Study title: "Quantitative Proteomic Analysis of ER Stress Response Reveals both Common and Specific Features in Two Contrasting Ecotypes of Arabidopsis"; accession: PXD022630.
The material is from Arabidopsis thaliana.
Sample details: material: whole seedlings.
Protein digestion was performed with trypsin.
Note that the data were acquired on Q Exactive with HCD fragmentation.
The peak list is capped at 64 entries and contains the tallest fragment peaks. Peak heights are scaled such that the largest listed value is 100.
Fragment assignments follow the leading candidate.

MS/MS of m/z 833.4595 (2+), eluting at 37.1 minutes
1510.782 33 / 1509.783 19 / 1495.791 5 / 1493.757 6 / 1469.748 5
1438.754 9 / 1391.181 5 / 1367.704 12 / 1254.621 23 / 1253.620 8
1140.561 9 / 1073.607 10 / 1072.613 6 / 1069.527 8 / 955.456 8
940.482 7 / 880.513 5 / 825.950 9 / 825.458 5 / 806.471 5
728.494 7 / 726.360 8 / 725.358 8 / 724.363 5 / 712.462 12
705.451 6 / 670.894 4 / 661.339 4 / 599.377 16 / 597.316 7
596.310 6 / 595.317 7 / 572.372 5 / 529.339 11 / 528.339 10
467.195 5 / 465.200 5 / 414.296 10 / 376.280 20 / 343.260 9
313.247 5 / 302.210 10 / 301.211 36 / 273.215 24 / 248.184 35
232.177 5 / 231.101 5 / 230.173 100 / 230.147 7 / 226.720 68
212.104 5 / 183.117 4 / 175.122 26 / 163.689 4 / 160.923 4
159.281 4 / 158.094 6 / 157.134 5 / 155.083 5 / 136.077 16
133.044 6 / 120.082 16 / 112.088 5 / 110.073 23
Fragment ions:
175.122 y1
595.317 y4
724.363 y5
301.211 b1
414.296 b2
528.339 b3
599.377 b4
712.462 b5
158.094 y1-NH3
465.200 y3-NH3
273.215 a1
112.088 R-NH3 immonium
120.082 F immonium
133.044 C(cam) immonium
230.173 cleaved tag
302.210 b1 isotope
Possible identities:
#1 [+229.1629]-AINAITEELC[+57.0215]FR [near certain, 99%]
Modifications: a TMT 6/10/11-plex tag on the N-terminus and carbamidomethylation on C10 | Molecular formula: C70[13C]4H121N18[15N]O22S | Monoisotopic mass: 1664.8759 Da | Intensity explained: 37% | Source protein: Glycosyltransferase (AXX17_At3g17390, A0A178VGH4) | Order not shown by the fragments: T6-E7, L9-F11